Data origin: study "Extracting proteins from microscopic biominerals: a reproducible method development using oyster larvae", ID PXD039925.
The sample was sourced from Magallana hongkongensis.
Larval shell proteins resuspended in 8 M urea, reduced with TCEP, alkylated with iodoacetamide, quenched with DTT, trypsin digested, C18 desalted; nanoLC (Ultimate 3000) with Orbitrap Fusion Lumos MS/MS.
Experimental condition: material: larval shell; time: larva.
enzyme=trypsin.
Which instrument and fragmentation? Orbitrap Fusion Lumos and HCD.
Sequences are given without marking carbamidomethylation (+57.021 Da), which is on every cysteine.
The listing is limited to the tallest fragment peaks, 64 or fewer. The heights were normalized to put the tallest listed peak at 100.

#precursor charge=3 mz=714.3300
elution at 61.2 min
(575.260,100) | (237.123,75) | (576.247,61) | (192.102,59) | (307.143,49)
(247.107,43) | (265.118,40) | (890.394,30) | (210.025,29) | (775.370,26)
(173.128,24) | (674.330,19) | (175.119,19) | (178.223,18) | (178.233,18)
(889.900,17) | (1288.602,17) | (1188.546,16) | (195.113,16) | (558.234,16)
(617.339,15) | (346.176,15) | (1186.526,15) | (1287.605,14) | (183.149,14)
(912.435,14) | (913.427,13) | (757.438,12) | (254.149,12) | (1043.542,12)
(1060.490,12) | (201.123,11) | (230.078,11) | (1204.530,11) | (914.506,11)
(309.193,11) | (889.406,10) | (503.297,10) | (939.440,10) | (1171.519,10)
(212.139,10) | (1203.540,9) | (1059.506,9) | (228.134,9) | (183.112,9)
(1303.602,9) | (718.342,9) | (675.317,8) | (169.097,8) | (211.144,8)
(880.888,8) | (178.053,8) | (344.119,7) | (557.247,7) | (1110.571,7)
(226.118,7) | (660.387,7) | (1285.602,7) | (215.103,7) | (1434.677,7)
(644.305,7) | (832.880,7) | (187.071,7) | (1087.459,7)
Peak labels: y2 (307.143), y5 (575.260), y6 (674.330), y7 (775.370), y8 (912.435), y9 (1059.506), y10 (1188.546), y11 (1287.605), y11++ (644.305), y12 (1434.677), y15++ (889.406), b2 (265.118), y5-NH3 (558.234), y10-NH3 (1171.519), y15-NH3++ (880.888), b2-H2O (247.107), b3-H2O (346.176), a2 (237.123), internal-TV-CO (173.128), internal-TV-H2O (183.112), internal-TV (201.123), internal-VD (215.103), internal-DN (230.078), internal-VPG (254.149), internal-DNN (344.119), y15++ iso1 (889.900), y15++ iso2 (890.394), y11 iso1 (1288.602)
Peptide: YTVDNNFVEFHTVPGNCK
ID confidence: 0.99
Modifications: only the fixed ones | Elemental formula: C95H137N25O30S | Theoretical neutral mass: 2139.9684 Da | Error: -0.1 ppm | Matched intensity: 56% | Bonds covered: 11 of 17 | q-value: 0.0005 | Residues whose order the peaks leave open: Y1-T2, D4-N6, P14-N16, C17-K18